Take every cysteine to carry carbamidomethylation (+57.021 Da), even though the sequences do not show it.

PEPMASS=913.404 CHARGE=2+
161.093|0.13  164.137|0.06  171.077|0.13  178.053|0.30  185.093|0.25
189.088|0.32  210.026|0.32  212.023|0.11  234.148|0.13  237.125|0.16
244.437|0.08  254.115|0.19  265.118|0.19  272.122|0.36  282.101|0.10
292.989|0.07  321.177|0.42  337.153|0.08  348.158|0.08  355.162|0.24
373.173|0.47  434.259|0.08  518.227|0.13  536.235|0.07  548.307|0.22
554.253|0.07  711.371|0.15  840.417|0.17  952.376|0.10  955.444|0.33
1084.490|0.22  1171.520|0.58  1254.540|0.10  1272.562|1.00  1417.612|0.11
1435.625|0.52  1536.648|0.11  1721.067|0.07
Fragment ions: y2 +SK 234.148; y3 +S 321.177; y4 +I 434.259; y5 +N 548.307; y6 +Y 711.371; y7 +E 840.417; y8 +D 955.444; y9 +E 1084.490; y10 +S 1171.520; y11 +T 1272.562; y12 +Y 1435.625; y13 +T 1536.648; b2 +ST 189.088; b5 +TTY 554.253; y11-H2O 1254.540; y12-H2O 1417.612; b2-H2O 171.077; b3-H2O 272.122; b4-H2O 373.173; b5-H2O 536.235; a2 161.093; internal TY-CO 237.125; internal TY 265.118
Rank 1: STTTYTSEDEYNISSK (prob. 99%)
Mods: none; Formula: C76H116N18O34; Cleavages seen: 13 of 15; Neutral mass: 1824.793 Da

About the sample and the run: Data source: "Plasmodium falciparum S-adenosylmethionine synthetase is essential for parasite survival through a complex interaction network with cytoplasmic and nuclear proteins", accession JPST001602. Sample conditions: organism: Plasmodium falciparum; strain: NF54; extract: streptavidin pull-down of biotinylated proteins; method: nanoLC-MS/MS Orbitrap Exploris 480 DDA positive mode. Protease: trypsin. Fragmentation technique: HCD.